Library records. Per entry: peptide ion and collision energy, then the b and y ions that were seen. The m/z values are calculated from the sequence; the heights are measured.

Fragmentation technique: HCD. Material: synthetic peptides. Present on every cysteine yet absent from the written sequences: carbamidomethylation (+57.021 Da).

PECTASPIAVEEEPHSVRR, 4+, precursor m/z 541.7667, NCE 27
BEGIN PEAKS
[175.119, 2] = y1
[227.103, 1] = b2
[376.220, 8] = y6²⁺
[387.133, 2] = b3
[413.214, 3] = y10³⁺
[436.893, 2] = y11³⁺
[440.741, 5] = y7²⁺
[488.181, 2] = b4
[505.262, 14] = y8²⁺
[506.939, 17] = y13³⁺
[535.950, 2] = y14³⁺
[559.218, 4] = b5
[569.784, 39] = y9²⁺
[619.318, 47] = y10²⁺
[646.250, 21] = b6
[654.836, 100] = y11²⁺
[711.378, 15] = y12²⁺
[743.303, 3] = b7
[751.432, 1] = y6
[759.905, 10] = y13²⁺
[803.421, 2] = y14²⁺
[856.387, 6] = b8
[927.424, 5] = b9
END PEAKS

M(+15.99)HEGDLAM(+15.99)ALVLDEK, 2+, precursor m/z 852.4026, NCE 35
BEGIN PEAKS
[147.113, 48] = y1
[276.155, 67] = y2
[285.102, 100] = b2
[391.182, 60] = y3
[414.144, 31] = b3
[459.178, 46] = b8²⁺
[494.697, 16] = b9²⁺
[504.266, 65] = y4
[586.193, 10] = b5
[603.335, 40] = y5
[699.277, 9] = b6
[716.419, 19] = y6
[770.314, 31] = b7
[778.885, 5] = y14²⁺
[787.456, 7] = y7
[917.349, 6] = b8
[988.386, 24] = b9
[1005.529, 9] = y9
[1101.470, 16] = b10
[1290.661, 6] = y12
[1419.704, 7] = y13
END PEAKS

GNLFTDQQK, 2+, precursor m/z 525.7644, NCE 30
BEGIN PEAKS
[147.113, 6] = y1
[172.072, 74] = b2
[275.171, 7] = y2
[285.156, 28] = b3
[383.690, 3] = y6²⁺
[403.230, 7] = y3
[432.224, 1] = b4
[440.232, 3] = y7²⁺
[518.257, 19] = y4
[619.305, 100] = y5
[766.373, 98] = y6
[776.357, 1] = b7
[879.457, 22] = y7
END PEAKS

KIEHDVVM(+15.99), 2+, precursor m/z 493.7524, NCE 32
BEGIN PEAKS
[166.053, 100] = y1
[265.122, 34] = y2
[312.161, 15] = b5²⁺
[361.695, 17] = b6²⁺
[371.229, 3] = b3
[411.229, 4] = b7²⁺
[508.288, 7] = b4
[616.276, 4] = y5
[623.315, 25] = b5
[722.383, 37] = b6
[745.319, 3] = y6
[821.452, 22] = b7
[858.403, 3] = y7
END PEAKS

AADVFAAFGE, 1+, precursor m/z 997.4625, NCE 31
BEGIN PEAKS
[143.081, 11] = b2
[148.060, 5] = y1
[205.082, 11] = y2
[258.108, 65] = b3
[352.150, 27] = y3
[357.177, 54] = b4
[423.187, 8] = y4
[494.225, 5] = y5
[504.245, 81] = b5
[575.282, 100] = b6
[641.293, 5] = y6
[646.320, 50] = b7
[793.388, 6] = b8
END PEAKS

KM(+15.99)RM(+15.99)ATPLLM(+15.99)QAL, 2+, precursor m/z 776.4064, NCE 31
BEGIN PEAKS
[132.102, 29] = y1
[331.198, 41] = y3
[478.233, 40] = y4
[481.252, 27] = b8²⁺
[537.794, 64] = b9²⁺
[611.311, 100] = b10²⁺
[675.341, 95] = b11²⁺
[710.859, 69] = b12²⁺
[751.359, 44] = b6
[801.454, 51] = y7
[961.496, 51] = b8
[1074.580, 64] = b9
[1221.615, 29] = b10
END PEAKS

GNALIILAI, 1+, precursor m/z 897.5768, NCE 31
BEGIN PEAKS
[243.109, 27] = b3
[316.223, 4] = y3
[356.193, 85] = b4
[469.277, 100] = b5
[582.361, 47] = b6
[695.445, 9] = b7
[766.482, 8] = b8
END PEAKS

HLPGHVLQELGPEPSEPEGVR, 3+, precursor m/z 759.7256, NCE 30
BEGIN PEAKS
[175.119, 7] = y1
[251.150, 44] = b2
[271.645, 13] = b5²⁺
[321.180, 9] = b6²⁺
[331.209, 7] = y3
[377.722, 10] = b7²⁺
[435.719, 29] = y8²⁺
[441.751, 28] = b8²⁺
[506.272, 48] = b9²⁺
[542.283, 5] = b5
[548.767, 3] = y10²⁺
[557.304, 29] = y5
[562.814, 9] = b10²⁺
[591.325, 10] = b11²⁺
[641.352, 8] = b6
[686.347, 7] = y6
[754.436, 10] = b7
[762.370, 2] = y14²⁺
[773.379, 12] = y7
[870.432, 100] = y8
[882.494, 6] = b8
[999.474, 9] = y9
[1011.537, 14] = b9
[1014.013, 12] = y19²⁺
[1096.527, 39] = y10
[1124.621, 10] = b10
[1153.548, 52] = y11
[1181.643, 14] = b11
[1266.632, 10] = y12
[1395.675, 4] = y13
END PEAKS

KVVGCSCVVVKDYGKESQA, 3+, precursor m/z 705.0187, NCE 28
BEGIN PEAKS
[218.114, 8] = y2
[228.171, 23] = b2
[305.146, 8] = y3
[327.239, 15] = b3
[445.715, 5] = b8²⁺
[495.249, 10] = b9²⁺
[513.249, 23] = y9²⁺
[562.783, 8] = y10²⁺
[619.305, 23] = y6
[666.344, 26] = b12²⁺
[747.876, 10] = b13²⁺
[776.387, 10] = b14²⁺
[782.368, 26] = y7
[785.383, 8] = y14²⁺
[791.354, 26] = b7
[840.434, 10] = b15²⁺
[865.398, 10] = y15²⁺
[890.422, 31] = b8
[893.909, 44] = y16²⁺
[897.395, 36] = y8
[904.955, 10] = b16²⁺
[943.443, 100] = y17²⁺
[948.471, 15] = b17²⁺
[989.491, 33] = b9
[992.977, 51] = y18²⁺
[1025.490, 31] = y9
[1088.559, 21] = b10
[1124.558, 21] = y10
[1223.627, 8] = y11
END PEAKS

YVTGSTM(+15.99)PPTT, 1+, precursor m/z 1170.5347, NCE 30
BEGIN PEAKS
[221.113, 1] = y2
[318.166, 10] = y3
[364.187, 1] = b3
[415.219, 100] = y4
[562.254, 5] = y5
[609.288, 1] = b6
[756.323, 3] = b7
END PEAKS

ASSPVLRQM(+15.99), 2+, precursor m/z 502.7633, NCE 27
BEGIN PEAKS
[159.076, 5] = b2
[166.053, 16] = y1
[294.112, 2] = y2
[331.686, 2] = y5²⁺
[380.213, 100] = y6²⁺
[423.729, 37] = y7²⁺
[442.230, 1] = b5
[450.213, 14] = y3
[467.245, 7] = y8²⁺
[563.297, 31] = y4
[662.365, 15] = y5
[711.415, 2] = b7
[759.418, 47] = y6
[846.450, 12] = y7
[933.482, 2] = y8
END PEAKS

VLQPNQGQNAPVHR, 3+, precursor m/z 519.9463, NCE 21
BEGIN PEAKS
[213.160, 17] = b2
[254.653, 1] = y4²⁺
[341.218, 19] = b3
[439.733, 2] = y8²⁺
[508.299, 8] = y4
[560.784, 2] = y10²⁺
[609.310, 100] = y11²⁺
[673.340, 26] = y12²⁺
[693.379, 2] = y6
[729.882, 4] = y13²⁺
END PEAKS

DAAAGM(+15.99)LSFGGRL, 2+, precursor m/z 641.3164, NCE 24
BEGIN PEAKS
[132.102, 4] = y1
[187.071, 41] = b2
[258.108, 90] = b3
[288.203, 5] = y2
[329.146, 41] = b4
[345.224, 10] = y3
[386.167, 13] = b5
[402.246, 40] = y4
[448.737, 5] = y8²⁺
[477.247, 9] = y9²⁺
[512.766, 37] = y10²⁺
[533.202, 21] = b6
[548.284, 69] = y11²⁺
[549.314, 43] = y5
[575.769, 22] = b12²⁺
[583.803, 5] = y12²⁺
[636.346, 82] = y6
[646.286, 20] = b7
[733.319, 11] = b8
[749.430, 46] = y7
[880.387, 5] = b9
[896.466, 21] = y8
[937.408, 3] = b10
[953.487, 100] = y9
[994.430, 1] = b11
[1024.524, 49] = y10
[1095.562, 9] = y11
[1150.531, 1] = b12
END PEAKS

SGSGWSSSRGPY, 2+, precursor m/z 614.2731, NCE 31
BEGIN PEAKS
[145.061, 14] = b2
[232.093, 7] = b3
[279.134, 8] = y2
[289.114, 7] = b4
[336.155, 5] = y3
[470.220, 3] = y8²⁺
[475.194, 8] = b5
[492.257, 4] = y4
[562.226, 3] = b6
[579.289, 11] = y5
[666.321, 34] = y6
[753.353, 100] = y7
[892.391, 3] = b9
[939.432, 16] = y8
[949.412, 3] = b10
[996.453, 14] = y9
[1083.485, 3] = y10
END PEAKS